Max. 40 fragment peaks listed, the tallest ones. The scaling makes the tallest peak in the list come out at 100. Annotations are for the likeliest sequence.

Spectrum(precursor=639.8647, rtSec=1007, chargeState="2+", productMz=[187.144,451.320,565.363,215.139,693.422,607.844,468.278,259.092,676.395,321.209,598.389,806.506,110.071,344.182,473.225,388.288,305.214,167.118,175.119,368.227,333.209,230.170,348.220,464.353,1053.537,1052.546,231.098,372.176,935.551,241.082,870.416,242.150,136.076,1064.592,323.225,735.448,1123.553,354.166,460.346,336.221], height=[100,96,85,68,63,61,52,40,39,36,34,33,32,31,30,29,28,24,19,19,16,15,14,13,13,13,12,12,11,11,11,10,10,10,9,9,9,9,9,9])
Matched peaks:
y1 +K[TMTpro]: 451.32
y2 +N: 565.36
y3 +Q: 693.42
y4 +L: 806.51
y5 +E: 935.55
y5^2+: 468.28
y6 +E: 1064.59
b2 +TI: 215.14
b3 +E: 344.18
b4 +E: 473.23
y3-NH3: 676.40
a2: 187.14
int. EE-CO: 231.10
int. EE-H2O: 241.08
int. LQ: 242.15
int. EE: 259.09
int. IEE-H2O: 354.17
int. IEE: 372.18
whole tag: 305.21
Potential peptides:
  TIEELQNK[TMTpro]: near certain, 99%
Molecular formula: C49[13C]7H96N12[15N]2O19
Calculated mass: 1277.7152 Da
Precursor error: -0.3 ppm
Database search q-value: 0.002
Species: Homo sapiens

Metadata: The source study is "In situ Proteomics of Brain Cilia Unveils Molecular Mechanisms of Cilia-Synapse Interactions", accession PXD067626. Sample species: Mus musculus. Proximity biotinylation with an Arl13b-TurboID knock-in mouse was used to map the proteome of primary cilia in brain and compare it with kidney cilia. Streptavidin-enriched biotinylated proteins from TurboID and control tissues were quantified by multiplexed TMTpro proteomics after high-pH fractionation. Conditions of this sample: extract: streptavidin-enriched biotinylated proteins; fraction: fraction 2. The peptides come from proteins digested with trypsin. The data were collected using HCD fragmentation.